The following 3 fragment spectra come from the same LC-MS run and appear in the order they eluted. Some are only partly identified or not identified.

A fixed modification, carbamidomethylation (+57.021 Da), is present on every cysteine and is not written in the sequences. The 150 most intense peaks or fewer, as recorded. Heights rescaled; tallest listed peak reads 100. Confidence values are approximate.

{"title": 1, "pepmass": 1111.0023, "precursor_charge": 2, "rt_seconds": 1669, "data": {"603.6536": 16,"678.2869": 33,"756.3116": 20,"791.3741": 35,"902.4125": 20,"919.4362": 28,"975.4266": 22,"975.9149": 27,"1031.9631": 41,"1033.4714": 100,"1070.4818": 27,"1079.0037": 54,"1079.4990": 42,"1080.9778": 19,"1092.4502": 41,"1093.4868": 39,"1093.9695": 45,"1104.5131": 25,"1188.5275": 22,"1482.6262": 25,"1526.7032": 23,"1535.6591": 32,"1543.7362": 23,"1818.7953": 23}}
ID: no peptide assigned

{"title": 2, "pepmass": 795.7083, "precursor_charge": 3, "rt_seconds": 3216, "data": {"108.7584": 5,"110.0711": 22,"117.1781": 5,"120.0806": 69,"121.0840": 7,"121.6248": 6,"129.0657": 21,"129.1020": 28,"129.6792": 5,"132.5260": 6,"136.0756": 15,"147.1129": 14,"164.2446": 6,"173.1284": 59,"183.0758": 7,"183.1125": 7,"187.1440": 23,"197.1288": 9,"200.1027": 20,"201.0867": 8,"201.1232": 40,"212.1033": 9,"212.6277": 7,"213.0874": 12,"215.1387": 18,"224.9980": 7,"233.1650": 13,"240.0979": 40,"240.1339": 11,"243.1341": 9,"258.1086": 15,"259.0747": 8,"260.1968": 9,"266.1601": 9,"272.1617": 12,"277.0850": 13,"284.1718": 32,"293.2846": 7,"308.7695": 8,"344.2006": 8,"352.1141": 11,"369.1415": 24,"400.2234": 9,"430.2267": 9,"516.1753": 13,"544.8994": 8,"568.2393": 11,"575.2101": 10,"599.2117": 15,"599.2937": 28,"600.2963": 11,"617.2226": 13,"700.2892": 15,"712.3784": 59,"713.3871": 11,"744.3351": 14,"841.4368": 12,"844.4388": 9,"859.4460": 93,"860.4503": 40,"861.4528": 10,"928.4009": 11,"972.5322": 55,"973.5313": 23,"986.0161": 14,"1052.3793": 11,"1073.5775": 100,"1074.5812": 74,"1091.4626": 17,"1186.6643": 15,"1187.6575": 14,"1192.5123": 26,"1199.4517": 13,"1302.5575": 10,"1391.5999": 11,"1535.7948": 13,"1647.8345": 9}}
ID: EQEM(ox)TSQSDFITLFID(-h2o)AFHK
Probability: 0.85
Precursor mass error: +1.5 ppm | Residues the ladder does not order: E1-Q2, E3-Q7, S8-D9, D16-F18
Assignments: 147.11 (y1), 284.17 (y2), 599.29 (y5), 712.38 (y6), 859.45 (y7), 430.23 (y7²⁺), 972.53 (y8), 1073.58 (y9), 1186.66 (y10), 1535.79 (y13), 258.11 (b2), 1052.38 (b9), 1199.45 (b10), 129.10 (y1-H2O), 266.16 (y2-H2O), 841.44 (y7-H2O), 240.10 (b2-H2O), 369.14 (b3-H2O), 516.18 (b4-H2O), 617.22 (b5-H2O), 187.14 (internal-IT-CO), 197.13 (internal-IT-H2O), 215.14 (internal-IT), 259.07 (internal-EM(ox)-H2O), 277.09 (internal-EM(ox)), 110.07 (Imm-H), 120.08 (Imm-F), 121.08 (Imm-F isotope), 600.30 (y5 isotope), 713.39 (y6 isotope), 860.45 (y7 isotope), 861.45 (y7 2nd isotope), 973.53 (y8 isotope), 1074.58 (y9 isotope), 1187.66 (y10 isotope)

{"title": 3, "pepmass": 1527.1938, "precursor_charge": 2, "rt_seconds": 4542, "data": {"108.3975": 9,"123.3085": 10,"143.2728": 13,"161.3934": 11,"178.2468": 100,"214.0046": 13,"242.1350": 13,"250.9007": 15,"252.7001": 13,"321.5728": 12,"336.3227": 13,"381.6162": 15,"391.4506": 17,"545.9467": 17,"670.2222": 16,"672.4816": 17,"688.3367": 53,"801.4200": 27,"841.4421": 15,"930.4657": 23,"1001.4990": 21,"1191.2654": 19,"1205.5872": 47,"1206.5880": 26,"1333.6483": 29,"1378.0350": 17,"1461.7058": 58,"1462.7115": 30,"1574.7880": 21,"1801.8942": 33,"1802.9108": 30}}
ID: DNEVNDMMATMNLIQQGFAEINAAE(me)NR
Probability: 0.35
Assignments: 688.34 (y6), 801.42 (y7), 930.47 (y8), 1001.50 (y9), 1205.59 (y11), 1333.65 (y12), 1461.71 (y13), 1574.79 (y14), 1206.59 (y11 isotope), 1462.71 (y13 isotope)

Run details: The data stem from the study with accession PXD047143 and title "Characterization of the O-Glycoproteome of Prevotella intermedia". Species sampled: Prevotella intermedia ATCC 25611 = DSM 20706. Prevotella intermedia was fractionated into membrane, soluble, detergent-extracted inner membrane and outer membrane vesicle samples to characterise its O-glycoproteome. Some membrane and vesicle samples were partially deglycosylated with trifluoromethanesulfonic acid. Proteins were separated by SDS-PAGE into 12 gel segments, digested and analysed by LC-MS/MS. The digesting enzyme was trypsin. Mass spectrometer used: Orbitrap Fusion Lumos.